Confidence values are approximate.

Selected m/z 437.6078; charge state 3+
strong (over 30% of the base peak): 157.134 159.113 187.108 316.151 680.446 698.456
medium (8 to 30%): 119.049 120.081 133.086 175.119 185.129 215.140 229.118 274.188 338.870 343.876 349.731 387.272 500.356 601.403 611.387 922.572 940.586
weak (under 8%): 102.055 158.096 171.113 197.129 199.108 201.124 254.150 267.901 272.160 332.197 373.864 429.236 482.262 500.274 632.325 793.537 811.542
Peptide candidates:
#1 AISVELPTILVR (prob. 0.99)
Modifications: none
Precursor mass error: +3.5 ppm
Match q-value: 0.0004
Protein's organism: Burkholderia thailandensis
Interpreted peaks: E immonium = 102.06; a2 = 157.13; SV-CO internal = 159.11; PT-CO internal = 171.11; y1 = 175.12; b2 = 185.13; SV internal = 187.11; TI-H2O internal = 197.13; PT internal = 199.11; IS internal = 201.12; TI internal = 215.14; VE internal = 229.12; b3-H2O = 254.15; b3 = 272.16; y2 = 274.19; SVE internal = 316.15; y6(2+) = 349.73; y3 = 387.27; ISVE internal = 429.24; b5-H2O = 482.26; b5 = 500.27; y4 = 500.36; y5 = 601.40; y11-H2O(2+) = 611.39; y6-H2O = 680.45; y6 = 698.46; y7-H2O = 793.54; y7 = 811.54; y8-H2O = 922.57; y8 = 940.59

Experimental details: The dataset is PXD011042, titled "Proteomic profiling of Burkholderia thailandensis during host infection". Species listed for the study: Homo sapiens and Burkholderia thailandensis. Conditions of this sample: extract: total lysate (input); fraction: gel band 10. Peptides were generated by digestion with trypsin. Measurements were performed with Q Exactive as the instrument.